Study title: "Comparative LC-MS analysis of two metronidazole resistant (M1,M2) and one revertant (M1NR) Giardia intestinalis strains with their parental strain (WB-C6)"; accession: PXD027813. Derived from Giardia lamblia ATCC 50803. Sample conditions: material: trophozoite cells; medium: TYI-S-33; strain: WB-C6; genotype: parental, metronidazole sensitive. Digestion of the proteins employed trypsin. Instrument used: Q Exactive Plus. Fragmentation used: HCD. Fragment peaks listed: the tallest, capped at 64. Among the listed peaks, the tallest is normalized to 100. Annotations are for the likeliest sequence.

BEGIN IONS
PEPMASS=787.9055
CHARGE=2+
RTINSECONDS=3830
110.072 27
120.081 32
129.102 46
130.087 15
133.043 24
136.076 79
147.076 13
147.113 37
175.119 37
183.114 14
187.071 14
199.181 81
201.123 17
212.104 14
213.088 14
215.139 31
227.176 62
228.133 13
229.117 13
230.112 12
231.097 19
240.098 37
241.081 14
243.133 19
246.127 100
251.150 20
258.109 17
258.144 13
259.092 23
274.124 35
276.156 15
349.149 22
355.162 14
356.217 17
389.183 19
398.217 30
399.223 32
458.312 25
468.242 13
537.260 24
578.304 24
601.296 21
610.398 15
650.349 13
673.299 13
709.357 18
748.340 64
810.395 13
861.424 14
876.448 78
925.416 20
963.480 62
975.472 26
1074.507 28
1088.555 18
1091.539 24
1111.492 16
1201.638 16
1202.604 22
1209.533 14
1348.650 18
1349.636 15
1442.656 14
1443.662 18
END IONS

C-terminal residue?
K, lysine.

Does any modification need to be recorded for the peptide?
Nope.

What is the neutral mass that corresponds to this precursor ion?
First m/z − 1.00728, then × 2: 1573.796 Da.

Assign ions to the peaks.
ion	m/z
y1+	147.11
y2+	276.16
y5+	650.35
y7+	876.45
y8+	963.48
y9+	1091.54
y11+	1348.65
b2+	227.18
b3+	356.22
y1-H2O+	129.10
y1-NH3+	130.09
y2-H2O+	258.14
y9-NH3+	1074.51
y10-H2O++	601.30
a2+	199.18
imm(F)	120.08

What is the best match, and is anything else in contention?
1) LLEQQSPEFNLEK (very strong)

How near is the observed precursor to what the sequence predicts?
We calculate m/z 787.9067, so the error is -1.5 ppm.

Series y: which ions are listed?
y1, y2, y5, y7, y8, y9 and y11.

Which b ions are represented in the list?
b2 and b3.